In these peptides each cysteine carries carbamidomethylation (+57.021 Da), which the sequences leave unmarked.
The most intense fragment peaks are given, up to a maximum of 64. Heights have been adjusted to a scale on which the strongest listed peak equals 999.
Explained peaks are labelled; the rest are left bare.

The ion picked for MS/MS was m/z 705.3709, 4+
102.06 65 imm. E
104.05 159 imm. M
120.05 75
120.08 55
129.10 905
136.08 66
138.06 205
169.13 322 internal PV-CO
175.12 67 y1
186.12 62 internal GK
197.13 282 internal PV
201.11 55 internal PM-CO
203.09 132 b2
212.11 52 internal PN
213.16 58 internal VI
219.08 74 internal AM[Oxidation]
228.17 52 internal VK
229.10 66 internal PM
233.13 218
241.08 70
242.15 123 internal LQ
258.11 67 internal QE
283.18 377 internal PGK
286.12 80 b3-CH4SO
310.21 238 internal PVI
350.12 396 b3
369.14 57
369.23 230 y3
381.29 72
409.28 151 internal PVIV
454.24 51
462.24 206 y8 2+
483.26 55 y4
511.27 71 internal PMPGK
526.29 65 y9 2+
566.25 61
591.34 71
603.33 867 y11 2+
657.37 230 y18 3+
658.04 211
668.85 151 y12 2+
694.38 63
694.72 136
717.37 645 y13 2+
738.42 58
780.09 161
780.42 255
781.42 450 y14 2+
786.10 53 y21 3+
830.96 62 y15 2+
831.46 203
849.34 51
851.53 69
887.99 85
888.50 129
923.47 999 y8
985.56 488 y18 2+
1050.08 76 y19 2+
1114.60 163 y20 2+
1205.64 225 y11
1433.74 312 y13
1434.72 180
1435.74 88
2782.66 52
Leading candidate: MAM[Oxidation]LQEEPVIVKPMPGKPNTQNPPR
Assignment confidence: 75%
Lower-ranked matches: M[Oxidation]AMLQEEPVIVKPMPGKPNTQNPPR, 20%
The fragments leave the site open.
Protein: Transport and Golgi organization protein 1 homolog (MIA3, Q5JRA6) | Residues: 1633-1657 | Species: Homo sapiens | Measured neutral mass: 2817.454 Da

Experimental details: Material from Homo sapiens was analysed. The sample: material: cell line. The peptides result from digestion with trypsin. Fragmentation was carried out by HCD.